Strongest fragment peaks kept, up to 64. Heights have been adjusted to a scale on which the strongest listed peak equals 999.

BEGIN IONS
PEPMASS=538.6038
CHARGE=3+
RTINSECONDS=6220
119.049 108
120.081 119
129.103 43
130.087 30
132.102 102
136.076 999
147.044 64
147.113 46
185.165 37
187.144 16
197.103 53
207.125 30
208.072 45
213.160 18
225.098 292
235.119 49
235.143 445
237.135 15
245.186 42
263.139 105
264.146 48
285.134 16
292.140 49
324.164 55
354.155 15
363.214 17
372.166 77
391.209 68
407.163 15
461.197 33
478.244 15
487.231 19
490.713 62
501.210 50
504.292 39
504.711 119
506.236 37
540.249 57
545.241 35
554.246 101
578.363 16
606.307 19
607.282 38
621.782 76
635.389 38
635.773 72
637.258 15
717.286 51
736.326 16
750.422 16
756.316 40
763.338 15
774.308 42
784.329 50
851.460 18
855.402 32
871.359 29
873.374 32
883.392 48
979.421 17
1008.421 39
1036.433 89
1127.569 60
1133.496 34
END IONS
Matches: {"YVSHFETDGPHVLL": "secure"}
Modified residues: none; Formula: C75H108N18O22; Calculated monoisotopic mass: 1612.7886 Da; Mass error: +0.6 ppm; Stretches of unproven order: Y1-V2, S3-H4, F5-E6
Explained peaks: 132.102 y1 | 245.186 y2 | 578.363 y5 | 635.389 y6 | 750.422 y7 | 851.460 y8 | 1127.569 y10 | 263.139 b2 | 487.231 b4 | 763.338 b6 | 979.421 b8 | 1036.433 b9 | 1133.496 b10 | 635.773 b11(2+) | 235.143 a2 | 185.165 internal VL-CO | 197.103 internal SH-CO | 207.125 internal PH-CO | 213.160 internal VL | 225.098 internal SH | 235.119 internal PH | 237.135 internal HV | 285.134 internal HF | 292.140 internal GPH | 324.164 internal VSH | 354.155 internal SHF-H2O | 372.166 internal SHF | 391.209 internal GPHV | 501.210 internal SHFE | 120.081 imm F | 136.076 imm Y

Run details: Protein cleavage by trypsin. MS used: Q Exactive Plus.